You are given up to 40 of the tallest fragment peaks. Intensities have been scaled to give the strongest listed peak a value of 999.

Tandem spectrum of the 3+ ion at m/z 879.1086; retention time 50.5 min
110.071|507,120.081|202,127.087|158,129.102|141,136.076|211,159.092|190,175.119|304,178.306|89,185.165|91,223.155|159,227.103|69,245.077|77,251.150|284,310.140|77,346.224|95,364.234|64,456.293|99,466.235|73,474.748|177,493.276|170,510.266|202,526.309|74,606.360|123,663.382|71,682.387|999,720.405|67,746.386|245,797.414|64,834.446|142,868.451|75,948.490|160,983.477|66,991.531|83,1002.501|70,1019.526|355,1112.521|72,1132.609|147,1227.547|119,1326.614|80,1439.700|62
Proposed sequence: HLLELGGNNAIIVDEDADPEM[+15.9949]VVR
Match probability: 0.99
Modified residues: oxidation on M21
Explained intensity: 81%
Bonds covered: 12 of 23
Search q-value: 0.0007
Source protein: aldehyde dehydrogenase (NAD(+)) (O3P69_015102, A0AAW0T4V3)
Position in protein: 292-315
Taxon: Scylla paramamosain
Precursor neutral mass: 2634.304 Da
Order taken from the database: H1-L2, I12-D18, P19-V23
Marked peaks:
110.071|507 "immonium H",120.081|202 "?",127.087|158 "?",129.102|141 "?",136.076|211 "?",159.092|190 "?",175.119|304 "y(1)",178.306|89 "?",185.165|91 "?",223.155|159 "a(2)",227.103|69 "int(PE)",245.077|77 "int(DE)",251.150|284 "b(2)",310.140|77 "?",346.224|95 "b(3)-H2O",364.234|64 "b(3)",456.293|99 "y(4)-CH4SO",466.235|73 "b(9)-NH3(2+)",474.748|177 "b(9)(2+)",493.276|170 "b(4)",510.266|202 "b(10)(2+)",526.309|74 "?",606.360|123 "b(5)",663.382|71 "b(6)",682.387|999 "y(6)-CH4SO",720.405|67 "b(7)",746.386|245 "y(6)",797.414|64 "y(7)-CH4SO",834.446|142 "b(8)",868.451|75 "y(8)-CH4SO",948.490|160 "b(9)",983.477|66 "y(9)-CH4SO",991.531|83 "a(10)",1002.501|70 "b(10)-NH3",1019.526|355 "b(10)",1112.521|72 "y(10)-CH4SO",1132.609|147 "b(11)",1227.547|119 "y(11)-CH4SO",1326.614|80 "y(12)-CH4SO",1439.700|62 "y(13)-CH4SO"

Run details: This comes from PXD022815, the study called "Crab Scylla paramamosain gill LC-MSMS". Species: Scylla paramamosain. Digestion of the proteins employed trypsin. For these measurements the instrument was Orbitrap Fusion Lumos and fragmentation was done by HCD.